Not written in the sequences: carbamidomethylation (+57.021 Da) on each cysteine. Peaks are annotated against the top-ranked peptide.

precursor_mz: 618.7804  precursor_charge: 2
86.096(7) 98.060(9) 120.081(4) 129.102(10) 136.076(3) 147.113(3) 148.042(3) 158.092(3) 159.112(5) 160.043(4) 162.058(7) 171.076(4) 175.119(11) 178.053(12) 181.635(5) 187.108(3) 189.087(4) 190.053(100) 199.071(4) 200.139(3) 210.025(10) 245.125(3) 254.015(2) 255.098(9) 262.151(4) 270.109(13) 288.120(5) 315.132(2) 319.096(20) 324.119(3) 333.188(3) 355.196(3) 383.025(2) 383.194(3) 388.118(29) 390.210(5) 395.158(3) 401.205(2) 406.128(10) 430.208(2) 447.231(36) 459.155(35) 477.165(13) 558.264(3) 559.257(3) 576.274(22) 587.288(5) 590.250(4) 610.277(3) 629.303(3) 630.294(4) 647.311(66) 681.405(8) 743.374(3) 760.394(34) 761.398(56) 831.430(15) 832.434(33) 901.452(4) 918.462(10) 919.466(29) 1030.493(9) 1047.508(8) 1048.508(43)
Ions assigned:
y1 +R 175.12
y2 +S 262.15
y3 +A 333.19
y4 +G 390.21
y5 +G 447.23
y6 +E 576.27
y7 +A 647.31
y8 +I 760.39
y9 +A 831.43
y10 +S 918.46
y11 +E 1047.51
b1 +(ac)-M(ox) 190.05
b2 +E 319.10
b3 +S 406.13
b4 +A 477.17
b5 +I 590.25
y1-NH3 158.09
y2-NH3 245.13
y5-NH3 430.21
y6-H2O 558.26
y7-H2O 629.30
y8-NH3 743.37
b2-CH4SO 255.10
b3-H2O 388.12
b4-H2O 459.16
a1 162.06
int. ESA-H2O 270.11
int. ESA 288.12
int. AEGG 315.13
int. ESAI 401.21
immonium L/I 86.10
Putative peptide: (ac)-M(ox)ESAIAEGGASR
Assignment confidence: near certain
Mods: acetylation on the N-terminus and oxidation on M1 | Molecular formula: C48H81N15O21S | Precursor error: +0.8 ppm | Share of listed intensity explained: 62% | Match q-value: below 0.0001 | Species: Mus musculus | Observed mass: 1235.546 Da | Residues the ladder does not order: none

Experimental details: Sampled organism(s): Mus musculus. The sample: material: keratinocytes; genotype: Cre-inducible TurboID-MAP3K1 transgenic. Proteolysis: trypsin. Spectra from Orbitrap Eclipse, fragmentation method HCD.